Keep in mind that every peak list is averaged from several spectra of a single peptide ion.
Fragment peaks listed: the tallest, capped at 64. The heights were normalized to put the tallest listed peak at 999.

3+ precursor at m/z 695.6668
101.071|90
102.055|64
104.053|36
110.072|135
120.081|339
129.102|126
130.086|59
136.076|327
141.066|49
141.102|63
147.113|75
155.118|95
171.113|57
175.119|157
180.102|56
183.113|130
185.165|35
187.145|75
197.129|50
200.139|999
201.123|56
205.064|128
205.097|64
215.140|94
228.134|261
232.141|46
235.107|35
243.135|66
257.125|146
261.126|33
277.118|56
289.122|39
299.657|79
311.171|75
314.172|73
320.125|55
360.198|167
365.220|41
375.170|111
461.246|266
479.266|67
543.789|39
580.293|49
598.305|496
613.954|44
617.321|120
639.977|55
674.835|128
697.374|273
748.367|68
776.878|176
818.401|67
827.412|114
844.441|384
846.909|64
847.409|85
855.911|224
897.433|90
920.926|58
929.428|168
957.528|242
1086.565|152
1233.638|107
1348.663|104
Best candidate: NIM(+15.99)GTGFDFELFVHTGAGR
P(correct): 99%
Explained intensity: 79%
Bonds covered: 16 of 18
From protein: NADH-quinone oxidoreductase subunit F (nuoF, P31979)
Order not fixed by the main ion series: N1-I2, G16-A17
Fragment ions: 102.06: immonium E, 104.05: immonium M, 110.07: immonium H, 120.08: immonium F, 175.12: y1, 200.14: a2, 205.06: M(+15.99)G internal, 205.10: GF internal, 215.14: EL-CO internal, 228.13: b2, 232.14: y2, 243.14: EL internal, 261.13: IM(+15.99) internal, 277.12: FE internal, 299.66: y6++, 311.17: b3-CH4SO, 320.13: GFD internal, 360.20: y4, 375.17: b3, 461.25: y5, 479.27: y9++, 543.79: y10++, 580.29: y6-H2O, 598.31: y6, 617.32: y11++, 674.84: y12++, 697.37: y7, 748.37: y13++, 776.88: y14++, 818.40: y15-H2O++, 827.41: y15++, 844.44: y8, 846.91: y16-H2O++, 847.41: y16-NH3++, 855.91: y16++, 897.43: y17-CH4SO++, 920.93: y17-NH3++, 929.43: y17++, 957.53: y9, 1086.57: y10, 1233.64: y11, 1348.66: y12

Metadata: Sample: Escherichia coli. Fragmented using HCD.